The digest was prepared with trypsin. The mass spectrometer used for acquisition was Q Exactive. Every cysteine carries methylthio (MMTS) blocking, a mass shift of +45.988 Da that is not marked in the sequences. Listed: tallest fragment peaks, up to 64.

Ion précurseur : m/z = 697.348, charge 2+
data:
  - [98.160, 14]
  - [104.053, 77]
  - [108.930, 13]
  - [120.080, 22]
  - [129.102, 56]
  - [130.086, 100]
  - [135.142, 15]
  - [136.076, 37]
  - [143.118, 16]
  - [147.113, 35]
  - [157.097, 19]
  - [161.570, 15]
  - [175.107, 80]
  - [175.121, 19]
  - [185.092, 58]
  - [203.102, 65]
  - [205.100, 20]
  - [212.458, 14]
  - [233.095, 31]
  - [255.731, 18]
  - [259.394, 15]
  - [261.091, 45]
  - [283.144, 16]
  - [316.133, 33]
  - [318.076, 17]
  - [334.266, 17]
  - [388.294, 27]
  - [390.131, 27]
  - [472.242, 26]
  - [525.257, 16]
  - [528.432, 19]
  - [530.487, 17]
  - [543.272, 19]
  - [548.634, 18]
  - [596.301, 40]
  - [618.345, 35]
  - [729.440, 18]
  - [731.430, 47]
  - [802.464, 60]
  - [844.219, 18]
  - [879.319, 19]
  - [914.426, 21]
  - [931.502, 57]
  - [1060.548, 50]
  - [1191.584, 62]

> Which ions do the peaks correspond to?
147.113: y1; 388.294: y3; 618.345: y5; 731.430: y6; 802.464: y7; 931.502: y8; 1060.548: y9; 1191.584: y10; 596.301: y10^2; 203.102: b2; 129.102: y1-H2O; 130.086: y1-NH3; 185.092: b2-H2O; 316.133: b3-H2O; 175.107: a2; 205.100: int. TM-CO; 233.095: int. TM; 261.091: int. ME; 390.131: int. MEE; 472.242: int. IDDK; 104.053: immonium M

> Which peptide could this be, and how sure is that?
TTMEEAIDDKIK
P(correct): 0.99
Could also be: n/a

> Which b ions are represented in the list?
b2.

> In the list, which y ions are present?
y1, y3, y5, y6, y7, y8, y9 and y10.

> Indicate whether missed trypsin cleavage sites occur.
After K10; 1 in total.